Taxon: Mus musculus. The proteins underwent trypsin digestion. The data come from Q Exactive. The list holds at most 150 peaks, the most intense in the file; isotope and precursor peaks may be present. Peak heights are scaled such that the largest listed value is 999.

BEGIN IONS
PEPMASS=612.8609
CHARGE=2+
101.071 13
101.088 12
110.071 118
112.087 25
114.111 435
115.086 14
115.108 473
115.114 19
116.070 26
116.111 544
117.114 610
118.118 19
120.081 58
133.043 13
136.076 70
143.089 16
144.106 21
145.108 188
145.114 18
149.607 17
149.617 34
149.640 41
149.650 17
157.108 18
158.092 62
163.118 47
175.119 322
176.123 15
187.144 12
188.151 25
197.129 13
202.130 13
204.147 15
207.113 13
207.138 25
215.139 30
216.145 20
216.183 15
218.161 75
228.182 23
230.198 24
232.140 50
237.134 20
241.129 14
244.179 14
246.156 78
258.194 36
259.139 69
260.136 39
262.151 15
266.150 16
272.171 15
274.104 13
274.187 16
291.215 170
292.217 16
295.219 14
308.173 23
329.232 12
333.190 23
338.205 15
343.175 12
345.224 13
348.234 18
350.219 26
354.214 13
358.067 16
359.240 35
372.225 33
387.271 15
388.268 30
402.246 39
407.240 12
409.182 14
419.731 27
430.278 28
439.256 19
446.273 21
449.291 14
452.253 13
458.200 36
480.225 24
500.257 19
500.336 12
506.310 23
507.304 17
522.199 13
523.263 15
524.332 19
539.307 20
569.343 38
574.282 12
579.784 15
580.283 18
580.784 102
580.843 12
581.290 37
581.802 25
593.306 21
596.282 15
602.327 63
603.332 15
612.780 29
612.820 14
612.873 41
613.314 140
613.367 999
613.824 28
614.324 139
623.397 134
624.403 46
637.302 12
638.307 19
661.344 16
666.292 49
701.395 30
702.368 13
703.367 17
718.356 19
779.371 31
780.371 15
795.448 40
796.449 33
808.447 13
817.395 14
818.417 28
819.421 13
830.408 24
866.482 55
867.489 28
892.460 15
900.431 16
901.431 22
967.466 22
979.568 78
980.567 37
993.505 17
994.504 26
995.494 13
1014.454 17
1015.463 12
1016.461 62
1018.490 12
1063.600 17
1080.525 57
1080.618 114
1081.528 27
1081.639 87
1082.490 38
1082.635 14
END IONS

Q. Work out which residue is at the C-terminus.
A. Residue: arginine (R).

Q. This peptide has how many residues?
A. 10 residues in total.

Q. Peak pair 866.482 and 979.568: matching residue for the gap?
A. It works out to 113.086, which fits leucine or isoleucine (L/I) (residue mass 113.084).

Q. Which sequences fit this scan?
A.
  (+144.10)-TLAGDVHIVR	0.99

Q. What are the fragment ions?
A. y1 = 175.119, y2 = 274.187, y3 = 387.271, y4 = 524.332, y5 = 623.397, y7 = 795.448, y8 = 866.482, y9 = 979.568, b1 = 246.156, b2 = 359.240, b3 = 430.278, b5 = 602.327, b6 = 701.395, b7++ = 419.731, y1-H2O = 157.108, y1-NH3 = 158.092, y4-NH3 = 507.304, a1 = 218.161, int(VHI) = 350.219, int(GDVH) = 409.182, imm(H) = 110.071, imm(R-NH3) = 112.087, tag ion = 145.108, tag reporter = 114.111, tag reporter = 115.108, tag reporter = 115.114, tag reporter = 116.111, tag reporter = 117.114, tag reporter M+1 = 118.118, y1 M+1 = 176.123, b5 M+1 = 603.332, y5 M+1 = 624.403, y7 M+1 = 796.449, y8 M+1 = 867.489, y9 M+1 = 980.567

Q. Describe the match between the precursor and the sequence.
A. The error is -2.9 ppm relative to the theoretical m/z of 612.8627.

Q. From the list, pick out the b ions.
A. b1, b2, b3, b5, b6 and b7.

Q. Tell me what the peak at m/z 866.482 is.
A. m/z 866.482 is due to y8, that is, the last 8 residues (AGDVHIVR), charge 1+.

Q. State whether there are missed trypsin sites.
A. No site was missed.